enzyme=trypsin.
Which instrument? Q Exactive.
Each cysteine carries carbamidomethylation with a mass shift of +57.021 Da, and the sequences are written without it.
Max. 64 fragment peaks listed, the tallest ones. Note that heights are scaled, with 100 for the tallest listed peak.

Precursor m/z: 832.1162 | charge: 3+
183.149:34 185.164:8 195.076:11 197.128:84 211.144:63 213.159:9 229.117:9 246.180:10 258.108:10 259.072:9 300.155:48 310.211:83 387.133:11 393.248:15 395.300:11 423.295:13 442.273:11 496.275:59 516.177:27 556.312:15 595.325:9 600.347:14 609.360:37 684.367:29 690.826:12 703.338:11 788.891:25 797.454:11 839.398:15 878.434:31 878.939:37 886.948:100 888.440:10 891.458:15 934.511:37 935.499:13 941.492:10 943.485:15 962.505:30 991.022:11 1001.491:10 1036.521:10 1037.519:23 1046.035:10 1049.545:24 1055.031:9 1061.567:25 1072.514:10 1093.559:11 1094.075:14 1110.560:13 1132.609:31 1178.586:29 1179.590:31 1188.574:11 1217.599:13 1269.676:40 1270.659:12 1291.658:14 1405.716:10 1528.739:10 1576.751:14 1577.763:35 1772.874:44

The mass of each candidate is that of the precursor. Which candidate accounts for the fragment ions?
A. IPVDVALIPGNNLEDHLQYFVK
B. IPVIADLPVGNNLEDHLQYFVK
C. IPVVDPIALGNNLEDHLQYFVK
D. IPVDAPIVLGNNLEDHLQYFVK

The answer is IPVIADLPVGNNLEDHLQYFVK, option B. Matched b and y fragment ions: 15 for A, 19 for B, 15 for C and 16 for D.

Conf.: 0.99
Annotated peaks: y2 246.180 | y3 393.248 | y3++ 197.128 | y4 556.312 | y5 684.367 | y6 797.454 | y7 934.511 | y8 1049.545 | y9 1178.586 | y10 1291.658 | y11 1405.716 | y13++ 788.891 | y15++ 886.948 | y16++ 943.485 | y18++ 1036.521 | b2 211.144 | b3 310.211 | b4 423.295 | b6 609.360 | y15-NH3++ 878.434 | a2 183.149 | a4 395.300 | VI-CO internal 185.164 | VI internal 213.159 | DL internal 229.117 | IAD internal 300.155 | PVIAD internal 496.275 | y15-NH3++ isotope 878.939 | y9 isotope 1179.590
Likely interfering peptide: EM(ox)QEVETNLQEVVFDHLHAVAYQGTPLGR/4 at m/z 832.41, with y4 442.273 | y6 600.347 | y9 962.505 | y10 1061.567 | y11 1132.609